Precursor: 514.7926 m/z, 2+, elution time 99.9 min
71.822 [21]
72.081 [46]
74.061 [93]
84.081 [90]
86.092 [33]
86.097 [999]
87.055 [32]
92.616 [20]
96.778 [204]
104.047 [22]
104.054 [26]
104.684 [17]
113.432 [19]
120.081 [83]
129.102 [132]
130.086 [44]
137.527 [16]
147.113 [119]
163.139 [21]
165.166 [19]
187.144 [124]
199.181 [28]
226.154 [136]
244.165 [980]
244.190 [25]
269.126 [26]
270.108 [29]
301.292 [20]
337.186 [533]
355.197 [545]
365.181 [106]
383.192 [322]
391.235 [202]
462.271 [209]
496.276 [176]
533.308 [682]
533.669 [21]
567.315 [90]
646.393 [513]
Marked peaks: 147.113 -> y1 +K, 244.165 -> y2 +P, 391.235 -> y3 +F, 462.271 -> y4 +A, 533.308 -> y5 +A, 646.393 -> y6 +L, 270.108 -> b3 +[Gln->pyro-Glu]-QGT, 383.192 -> b4 +I, 496.276 -> b5 +L, 567.315 -> b6 +A, 129.102 -> y1-H2O, 130.086 -> y1-NH3, 226.154 -> y2-H2O, 365.181 -> b4-H2O, 355.197 -> a4, 74.061 -> imm(T), 84.081 -> imm(K-NH3), 86.097 -> imm(L/I), 120.081 -> imm(F)
Proposed sequence: [Gln->pyro-Glu]-QGTILAAFPK (very high)
Modifications: cyclisation to pyroglutamate on the N-terminus
Chemical formula: C49H77N11O13
Calculated mass: 1027.5702 Da
Precursor error: +0.4 ppm
Explained intensity: 81%
Species: Bacillus subtilis
Order not fixed by the main ion series: Q1-T3

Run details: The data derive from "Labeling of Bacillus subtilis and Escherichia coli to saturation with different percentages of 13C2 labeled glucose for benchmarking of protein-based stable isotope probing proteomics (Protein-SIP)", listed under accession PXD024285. Species in the dataset: Escherichia coli and Bacillus subtilis subsp. subtilis 6051-HGW. The protease here was trypsin. Peptides were fragmented with HCD and the spectra were recorded on Q Exactive Plus.